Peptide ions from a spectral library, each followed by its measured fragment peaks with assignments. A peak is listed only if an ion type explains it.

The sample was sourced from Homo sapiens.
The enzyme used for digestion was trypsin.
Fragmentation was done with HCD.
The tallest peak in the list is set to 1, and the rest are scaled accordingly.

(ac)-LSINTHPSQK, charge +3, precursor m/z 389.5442
811.405,0.22 [y7]
697.358,0.07 [y6]
596.311,0.07 [y5]
470.264,0.03 [b4]
459.255,0.31 [y4]
441.252,0.03 [y4-H2O]
353.156,0.06 [int. NTH]
338.207,0.02 [b3-H2O]
275.172,0.03 [y2]
258.144,0.06 [y2-NH3]
243.134,0.06 [b2]
228.135,0.03 [int. IN]
225.123,0.09 [b2-H2O]
215.139,0.12 [a2]
201.123,0.10 [int. SI]
173.128,0.42 [int. SI-CO]
147.113,0.18 [y1]
130.086,0.09 [y1-NH3]
129.102,0.15 [y1-H2O]
128.107,1.00 [a1]
110.071,0.33 [Imm-H]
101.070,0.04 [Imm-Q]
ID confidence: 99%

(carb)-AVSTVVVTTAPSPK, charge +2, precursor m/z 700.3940
1186.672,0.19 [y12]
998.588,0.27 [y10]
899.520,1.00 [y9]
800.451,0.62 [b8]
600.331,0.39 [b6]
501.268,0.21 [b5]
499.287,0.26 [y5]
483.257,0.68 [b5-H2O]
428.250,0.43 [y4]
410.239,0.05 [y4-H2O]
402.197,0.08 [b4]
384.189,0.45 [b4-H2O]
301.151,0.09 [b3]
283.139,0.14 [b3-H2O]
270.145,0.10 [int. TAP]
252.135,0.02 [int. TAP-H2O]
244.166,0.18 [y2]
226.155,0.03 [y2-H2O]
214.118,0.40 [b2]
186.124,0.05 [a2]
147.112,0.04 [y1]
130.085,0.02 [y1-NH3]
129.103,0.11 [y1-H2O]
115.051,0.09 [b1]
ID confidence: 99%

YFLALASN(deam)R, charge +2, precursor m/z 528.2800
892.495,0.12 [y8]
745.420,1.00 [y7]
632.338,0.69 [y6]
561.301,0.47 [y5]
448.216,0.31 [y4]
424.224,0.13 [b3]
377.179,0.04 [y3]
311.140,0.61 [b2]
283.144,0.97 [a2]
261.160,0.04 [int. FL]
185.129,0.04 [int. LA]
175.120,0.21 [y1]
157.134,0.02 [int. LA-CO]
136.076,0.46 [Imm-Y]
120.081,0.20 [Imm-F]
ID confidence: 99%